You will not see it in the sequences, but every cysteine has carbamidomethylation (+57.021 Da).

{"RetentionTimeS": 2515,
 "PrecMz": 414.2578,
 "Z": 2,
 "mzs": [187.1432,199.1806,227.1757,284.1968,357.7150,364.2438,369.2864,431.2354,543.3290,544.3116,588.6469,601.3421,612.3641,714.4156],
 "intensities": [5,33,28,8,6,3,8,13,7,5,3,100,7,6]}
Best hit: ILGLNAAR (tentative, 55%) or LLGAGLQR (tentative, 45%)
Annotated peaks (first sequence):
y4: 431.24
y5: 544.31
y6: 601.34
y7: 714.42
y7++: 357.72
b2: 227.18
b3: 284.20
a2: 199.18

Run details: Digestion: trypsin. Which instrument and fragmentation? Orbitrap Fusion Lumos and CID.